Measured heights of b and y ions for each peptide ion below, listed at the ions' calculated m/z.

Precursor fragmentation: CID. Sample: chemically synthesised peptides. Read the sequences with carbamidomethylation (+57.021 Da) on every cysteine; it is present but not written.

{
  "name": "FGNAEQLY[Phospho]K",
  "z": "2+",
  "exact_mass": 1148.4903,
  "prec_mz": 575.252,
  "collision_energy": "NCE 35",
  "productMz": [205.097, 316.146, 319.140, 390.142, 416.186, 473.208, 503.227, 519.220, 631.285, 647.278, 760.362, 831.365, 945.408, 1002.429, 1003.392],
  "relInt": [130, 60, 330, 999, 40, 350, 599, 320, 370, 80, 869, 769, 450, 370, 200],
  "label": ["b_2", "y_4 2+", "b_3", "y_2", "y_6 2+", "y_7 2+", "y_3", "b_5", "y_4", "b_6", "b_7", "y_6", "y_7", "y_8", "b_8"]
}

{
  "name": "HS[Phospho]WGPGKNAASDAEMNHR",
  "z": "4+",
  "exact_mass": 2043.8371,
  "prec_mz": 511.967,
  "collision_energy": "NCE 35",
  "productMz": [156.593, 175.119, 186.425, 213.614, 229.439, 246.076, 253.119, 274.586, 277.450, 279.134, 305.065, 312.178, 315.464, 320.471, 323.113, 339.143, 343.656, 344.151, 351.623, 362.822, 367.830, 379.174, 391.833, 405.844, 415.671, 426.221, 430.175, 436.688, 448.542, 453.854, 467.549, 472.692, 480.204, 491.144, 496.868, 499.900, 515.722, 518.907, 540.548, 543.729, 548.165, 551.241, 557.261, 578.563, 580.934, 587.245, 608.262, 624.249, 636.600, 645.218, 672.310, 680.278, 686.304, 700.820, 702.240, 744.799, 749.347, 757.341, 777.858, 810.319, 830.335, 867.341, 872.368, 959.400],
  "relInt": [20, 120, 80, 100, 30, 50, 20, 20, 50, 230, 100, 190, 30, 10, 20, 50, 80, 70, 30, 70, 40, 959, 80, 110, 70, 679, 60, 130, 180, 240, 100, 210, 579, 240, 170, 320, 50, 60, 90, 110, 260, 300, 769, 110, 270, 150, 519, 80, 200, 999, 80, 260, 320, 60, 170, 310, 90, 100, 40, 40, 70, 30, 30, 40],
  "label": ["y_2 2+", "y_1", "y_4 3+", "y_3 2+", "y_5 3+", "b_3 2+", "y_6 3+", "b_4 2+", "b_7 3+", "y_4 2+", "b_2", "y_2", "b_8 3+", "y_8 3+", "b_5 2+", "b_9 3+", "y_5 2+", "y_9 3+", "b_6 2+", "b_10 3+", "y_10 3+", "y_6 2+", "b_11 3+", "y_11 3+", "b_7 2+", "y_3", "b_12 3+", "y_7 2+", "y_12 3+", "b_13 3+", "y_13 3+", "b_8 2+", "y_8 2+", "b_3", "b_14 3+", "y_14 3+", "y_9 2+", "y_15 3+", "b_15 3+", "b_10 2+", "b_4", "y_10 2+", "y_4", "b_16 3+", "y_16 3+", "b_11 2+", "y_11 2+", "b_17 3+", "y_17 3+", "b_5", "y_12 2+", "b_13 2+", "y_5", "y_13 2+", "b_6", "b_14 2+", "y_14 2+", "y_6", "y_15 2+", "b_15 2+", "b_7", "b_16 2+", "y_7", "y_8"]
}

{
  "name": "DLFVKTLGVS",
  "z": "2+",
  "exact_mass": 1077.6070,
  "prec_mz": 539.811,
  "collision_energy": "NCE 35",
  "productMz": [205.118, 229.118, 262.140, 375.224, 376.187, 409.245, 425.755, 437.755, 475.255, 476.271, 482.297, 487.289, 603.350, 604.366, 703.435, 704.398, 817.482, 850.503, 874.503, 973.572],
  "relInt": [20, 310, 60, 90, 420, 40, 480, 80, 420, 150, 50, 979, 40, 659, 769, 280, 230, 999, 160, 360],
  "label": ["y_2", "b_2", "y_3", "y_4", "b_3", "b_7 2+", "y_8 2+", "b_8 2+", "b_4", "y_5", "y_9 2+", "b_9 2+", "b_5", "y_6", "y_7", "b_6", "b_7", "y_8", "b_8", "b_9"]
}

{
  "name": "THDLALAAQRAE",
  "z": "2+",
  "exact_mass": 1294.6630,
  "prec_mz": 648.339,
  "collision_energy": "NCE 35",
  "productMz": [239.114, 354.141, 375.199, 379.711, 461.243, 467.225, 503.257, 529.285, 538.262, 539.294, 574.294, 597.815, 645.331, 722.383, 758.416, 793.420, 829.453, 921.479, 942.537, 1057.564],
  "relInt": [170, 140, 180, 20, 20, 170, 240, 30, 300, 779, 999, 60, 30, 330, 370, 160, 280, 120, 200, 519],
  "label": ["b_2", "b_3", "y_3", "y_7 2+", "b_9 2+", "b_4", "y_4", "y_10 2+", "b_5", "b_10 2+", "y_5", "y_11 2+", "y_6", "b_7", "y_7", "b_8", "y_8", "b_9", "y_9", "y_10"]
}

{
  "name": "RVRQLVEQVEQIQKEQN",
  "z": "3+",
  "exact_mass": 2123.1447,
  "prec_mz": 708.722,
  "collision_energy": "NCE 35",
  "productMz": [261.119, 376.748, 441.269, 505.299, 518.257, 554.833, 619.354, 622.318, 646.315, 653.421, 683.383, 686.839, 736.373, 739.926, 759.400, 803.955, 868.002, 881.532, 887.458, 932.524, 984.529, 996.553, 1016.501],
  "relInt": [10, 20, 120, 80, 60, 60, 280, 230, 40, 70, 350, 20, 10, 380, 20, 999, 709, 20, 20, 310, 10, 40, 10],
  "label": ["y_2", "b_6 2+", "b_7 2+", "b_8 2+", "y_4", "b_9 2+", "b_10 2+", "y_10 2+", "y_5", "b_5", "b_11 2+", "y_11 2+", "y_12 2+", "b_12 2+", "y_6", "b_13 2+", "b_14 2+", "b_7", "y_7", "b_15 2+", "y_16 2+", "b_16 2+", "y_8"]
}

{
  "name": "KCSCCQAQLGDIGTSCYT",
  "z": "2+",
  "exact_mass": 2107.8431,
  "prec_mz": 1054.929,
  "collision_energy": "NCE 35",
  "productMz": [443.159, 530.192, 536.196, 631.239, 654.760, 688.261, 696.226, 711.302, 739.813, 790.337, 801.345, 824.285, 833.853, 895.322, 913.868, 916.372, 973.393, 995.400, 1023.380, 1086.477, 1136.465, 1193.486, 1214.536, 1285.573, 1308.513, 1421.597, 1478.619, 1573.662, 1579.666, 1666.698],
  "relInt": [89, 89, 36, 89, 71, 250, 71, 36, 54, 54, 410, 161, 71, 375, 107, 143, 553, 464, 999, 303, 713, 161, 232, 161, 500, 803, 125, 36, 178, 89],
  "label": ["y_3", "y_4", "b_4", "y_5", "b_11 2+", "y_6", "b_5", "b_12 2+", "b_13 2+", "b_14 2+", "y_7", "b_6", "b_15 2+", "b_7", "b_16 2+", "y_8", "y_9", "b_17 2+", "b_8", "y_10", "b_9", "b_10", "y_11", "y_12", "b_11", "b_12", "b_13", "y_14", "b_14", "b_15"]
}